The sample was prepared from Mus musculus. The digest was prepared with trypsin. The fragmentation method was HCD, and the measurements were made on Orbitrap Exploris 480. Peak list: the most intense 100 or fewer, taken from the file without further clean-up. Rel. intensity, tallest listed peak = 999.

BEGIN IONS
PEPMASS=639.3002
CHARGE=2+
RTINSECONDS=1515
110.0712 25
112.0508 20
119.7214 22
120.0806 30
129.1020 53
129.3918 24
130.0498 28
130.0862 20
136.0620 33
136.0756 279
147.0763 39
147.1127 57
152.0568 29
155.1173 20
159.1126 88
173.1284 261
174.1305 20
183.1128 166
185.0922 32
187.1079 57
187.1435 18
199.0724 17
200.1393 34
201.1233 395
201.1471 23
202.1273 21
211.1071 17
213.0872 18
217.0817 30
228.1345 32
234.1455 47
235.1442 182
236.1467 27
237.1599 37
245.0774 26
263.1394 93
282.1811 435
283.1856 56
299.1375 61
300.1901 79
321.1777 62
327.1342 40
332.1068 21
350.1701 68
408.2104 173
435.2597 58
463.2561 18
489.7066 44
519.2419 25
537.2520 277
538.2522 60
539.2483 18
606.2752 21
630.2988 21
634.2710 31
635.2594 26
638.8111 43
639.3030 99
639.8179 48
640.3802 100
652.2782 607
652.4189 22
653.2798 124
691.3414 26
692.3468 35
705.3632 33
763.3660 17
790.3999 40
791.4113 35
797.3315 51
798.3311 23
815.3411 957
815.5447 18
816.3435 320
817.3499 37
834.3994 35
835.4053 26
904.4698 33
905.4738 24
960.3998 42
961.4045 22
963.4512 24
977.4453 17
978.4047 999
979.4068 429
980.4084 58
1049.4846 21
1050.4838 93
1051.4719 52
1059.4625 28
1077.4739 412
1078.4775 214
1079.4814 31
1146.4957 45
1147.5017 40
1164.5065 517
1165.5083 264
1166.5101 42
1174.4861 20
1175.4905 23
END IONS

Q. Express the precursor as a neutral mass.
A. 1276.586 Da, i.e. (m/z − 1.00728) × 2.

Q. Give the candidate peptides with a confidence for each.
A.
1. ISVYYN(+0.98)ESSSK 99%

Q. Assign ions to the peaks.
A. 129.1020 y1-H2O | 130.0862 y1-NH3 | 136.0756 immonium Y | 147.1127 y1 | 159.1126 SV-CO internal | 173.1284 a2 | 174.1305 a2+i | 183.1128 b2-H2O | 187.1079 SV internal | 199.0724 ES-H2O internal | 201.1233 b2 | 202.1273 b2+i | 217.0817 ES internal | 234.1455 y2 | 235.1442 VY-CO internal | 236.1467 VY-CO internal+i | 245.0774 N(+0.98)E internal | 263.1394 VY internal | 282.1811 b3-H2O | 283.1856 b3-H2O+i | 299.1375 YY-CO internal | 300.1901 b3 | 321.1777 y3 | 327.1342 YY internal | 332.1068 N(+0.98)ES internal | 350.1701 SVY internal | 408.2104 y4 | 435.2597 a4 | 463.2561 b4 | 489.7066 y8^2 | 519.2419 y5-H2O | 537.2520 y5 | 538.2522 y5+i | 630.2988 p-H2O^2 | 634.2710 y6-H2O | 639.3030 p^2 | 652.2782 y6 | 653.2798 y6+i | 797.3315 y7-H2O | 798.3311 y7-H2O+i | 815.3411 y7 | 816.3435 y7+i | 817.3499 y7+2i | 960.3998 y8-H2O | 961.4045 y8-H2O+i | 978.4047 y8 | 979.4068 y8+i | 980.4084 y8+2i | 1059.4625 y9-H2O | 1077.4739 y9 | 1078.4775 y9+i | 1079.4814 y9+2i | 1146.4957 y10-H2O | 1147.5017 y10-H2O+i | 1164.5065 y10 | 1165.5083 y10+i | 1166.5101 y10+2i

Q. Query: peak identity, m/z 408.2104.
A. The peak at m/z 408.2104 is y4: the last 4 residues (SSSK), charge 1+.

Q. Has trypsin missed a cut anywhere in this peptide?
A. No missed sites.

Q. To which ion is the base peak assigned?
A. Peak at m/z 978.4047, assigned y8: the last 8 residues (YYNESSSK), charge 1+.

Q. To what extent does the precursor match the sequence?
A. The deviation from the calculated m/z of 639.2984 is +2.8 ppm.